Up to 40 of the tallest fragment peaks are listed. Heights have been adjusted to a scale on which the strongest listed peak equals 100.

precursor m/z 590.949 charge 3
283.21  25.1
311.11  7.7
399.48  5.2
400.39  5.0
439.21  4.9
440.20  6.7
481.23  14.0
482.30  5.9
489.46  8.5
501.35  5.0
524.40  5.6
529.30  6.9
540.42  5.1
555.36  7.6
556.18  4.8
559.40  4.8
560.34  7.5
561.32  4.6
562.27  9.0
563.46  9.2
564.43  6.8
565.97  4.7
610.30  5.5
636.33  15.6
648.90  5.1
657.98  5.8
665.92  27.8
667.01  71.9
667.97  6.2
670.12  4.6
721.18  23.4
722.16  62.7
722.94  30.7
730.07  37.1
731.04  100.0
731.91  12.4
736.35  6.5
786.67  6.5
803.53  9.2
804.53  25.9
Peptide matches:
* YFQFQEEGK[+4.0251]EGENR[+6.0201], probability 99%
Modified residues: a SILAC label on K9 and a heavy SILAC label on R14 | Monoisotopic mass: 1769.8254 Da | Intensity explained: 43% | Bond coverage: 6 of 13 | Observed mass: 1769.825 Da
Annotated peaks: y12++ (731.04) | y11++ (667.01) | y13++ (804.53) | a2 (283.21) | y4 (481.23) | b2 (311.11) | y9++ (529.30) | y4 M+1 (482.30) | y5 (610.30) | b3 (439.21)

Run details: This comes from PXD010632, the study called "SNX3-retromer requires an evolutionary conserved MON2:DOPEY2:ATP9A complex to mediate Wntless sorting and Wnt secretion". Organism of origin: Homo sapiens. Conditions of this sample: strain: RPE-1; material: cell lysate; extract: GFP nanotrap immunoprecipitation; silac channels: GFP (light), GFP-SNX3 (medium), GFP-SNX12 (heavy). The proteins had been digested by trypsin. Instrument: LTQ Orbitrap Velos, CID. MS2 resolution: low (0.5 m/z tolerance).